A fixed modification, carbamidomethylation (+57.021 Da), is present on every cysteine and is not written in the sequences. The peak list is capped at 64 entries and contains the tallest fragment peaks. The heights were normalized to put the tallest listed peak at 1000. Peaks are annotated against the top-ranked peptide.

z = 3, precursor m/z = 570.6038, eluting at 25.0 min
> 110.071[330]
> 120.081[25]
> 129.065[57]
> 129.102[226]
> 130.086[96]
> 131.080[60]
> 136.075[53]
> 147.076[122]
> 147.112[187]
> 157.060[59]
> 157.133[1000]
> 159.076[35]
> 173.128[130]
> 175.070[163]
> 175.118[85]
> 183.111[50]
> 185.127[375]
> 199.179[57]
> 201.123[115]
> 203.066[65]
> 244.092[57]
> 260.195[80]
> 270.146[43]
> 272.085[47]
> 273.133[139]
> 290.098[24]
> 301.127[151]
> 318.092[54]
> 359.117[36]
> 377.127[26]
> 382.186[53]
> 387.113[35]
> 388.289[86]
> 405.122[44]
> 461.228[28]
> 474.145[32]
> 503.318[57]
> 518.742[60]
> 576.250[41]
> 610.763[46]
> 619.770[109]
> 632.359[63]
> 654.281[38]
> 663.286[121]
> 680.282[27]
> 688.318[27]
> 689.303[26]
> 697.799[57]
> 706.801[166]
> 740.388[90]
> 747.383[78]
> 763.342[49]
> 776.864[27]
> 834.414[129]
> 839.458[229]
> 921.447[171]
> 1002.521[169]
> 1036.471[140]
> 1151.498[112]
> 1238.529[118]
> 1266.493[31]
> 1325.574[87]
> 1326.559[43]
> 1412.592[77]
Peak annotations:
m/z 147.112: y1
m/z 260.195: y2
m/z 388.289: y3
m/z 503.318: y4
m/z 632.359: y5
m/z 747.383: y6
m/z 834.414: y7
m/z 921.447: y8
m/z 461.228: y8++
m/z 1036.471: y9
m/z 518.742: y9++
m/z 1151.498: y10
m/z 576.250: y10++
m/z 1238.529: y11
m/z 619.770: y11++
m/z 1325.574: y12
m/z 663.286: y12++
m/z 1412.592: y13
m/z 706.801: y13++
m/z 763.342: y14++
m/z 185.127: b2
m/z 129.102: y1-H2O
m/z 130.086: y1-NH3
m/z 610.763: y11-H2O++
m/z 654.281: y12-H2O++
m/z 697.799: y13-H2O++
m/z 157.133: a2
m/z 147.076: int SS-CO
m/z 157.060: int SS-H2O
m/z 173.128: int IS-CO
m/z 175.070: int SS
m/z 183.111: int IS-H2O
m/z 201.123: int IS
m/z 203.066: int SD
m/z 272.085: int SSD-H2O
m/z 290.098: int SSD
m/z 318.092: int SDD
m/z 377.127: int SSSD
m/z 405.122: int SSDD
Peptide matches: {"AIISSSDDSSDEDKLK": "almost certain"}
Modified residues: none
Formula: C69H116N18O32
Precursor error: -6.3 ppm
Matched intensity: 71%
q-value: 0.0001
Protein's organism: Homo sapiens
Observed mass: 1708.790 Da

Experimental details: Taxonomy: Homo sapiens. Sample conditions: strain: A549; material: cell lysate immunoprecipitate; genotype: FGFR3 overexpression; extract: anti-FLAG immunoprecipitation. The digestion used trypsin. The fragmentation method was HCD, and the measurements were made on Orbitrap Exploris 480.